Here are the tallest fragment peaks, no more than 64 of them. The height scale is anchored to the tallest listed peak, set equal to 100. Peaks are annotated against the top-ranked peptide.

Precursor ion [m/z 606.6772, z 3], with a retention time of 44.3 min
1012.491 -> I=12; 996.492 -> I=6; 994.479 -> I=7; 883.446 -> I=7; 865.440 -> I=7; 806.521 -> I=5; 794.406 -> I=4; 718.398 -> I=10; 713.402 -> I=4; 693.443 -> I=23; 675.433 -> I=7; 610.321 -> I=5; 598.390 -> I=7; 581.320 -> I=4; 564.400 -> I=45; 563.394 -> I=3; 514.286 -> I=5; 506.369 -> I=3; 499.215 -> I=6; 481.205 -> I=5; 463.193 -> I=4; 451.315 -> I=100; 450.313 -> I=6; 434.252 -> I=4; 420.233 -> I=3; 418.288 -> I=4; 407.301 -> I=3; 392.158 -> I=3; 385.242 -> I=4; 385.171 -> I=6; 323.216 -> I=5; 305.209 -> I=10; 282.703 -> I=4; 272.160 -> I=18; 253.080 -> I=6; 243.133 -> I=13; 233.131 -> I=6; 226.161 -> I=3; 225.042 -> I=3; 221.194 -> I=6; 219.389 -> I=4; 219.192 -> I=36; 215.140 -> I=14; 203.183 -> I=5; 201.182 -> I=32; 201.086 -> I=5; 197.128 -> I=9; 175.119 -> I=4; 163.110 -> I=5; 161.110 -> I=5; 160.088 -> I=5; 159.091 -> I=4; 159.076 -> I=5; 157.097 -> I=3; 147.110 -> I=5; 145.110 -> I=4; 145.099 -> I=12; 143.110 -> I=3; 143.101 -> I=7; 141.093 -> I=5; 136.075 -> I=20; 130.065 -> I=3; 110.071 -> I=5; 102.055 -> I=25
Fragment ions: immonium E at 102.055 | b2 at 159.076 | int AE at 201.086 | int LE-CO at 215.140 | y1++ at 226.161 | int LE at 243.133 | b3 at 272.160 | y2++ at 282.703 | cleaved tag at 305.209 | int PSAE at 385.171 | b4 at 385.242 | y1 at 451.315 | b5 at 514.286 | y2 at 564.400 | b7-H2O at 610.321 | y3-H2O at 675.433 | y3 at 693.443 | b9-H2O at 794.406 | y4 at 806.521 | b10-H2O at 865.440 | b10 at 883.446 | b11-H2O at 994.479 | b11 at 1012.491
Candidate: TGLLEGGPSAEIELK(itraq8), probability 99%
PTMs: an iTRAQ 8-plex tag on K15
Monoisotopic mass: 1817.0089 Da
Share of listed intensity explained: 55%
Residues the ladder does not order: T1-G2, G6-A10

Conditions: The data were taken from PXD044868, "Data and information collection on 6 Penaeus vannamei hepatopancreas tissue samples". Sample origin: Penaeus vannamei. The sample: material: hepatopancreas; treatment: white spot syndrome virus infection; time: 12 h post infection. Proteolysis was carried out with trypsin. Spectra from Q Exactive HF.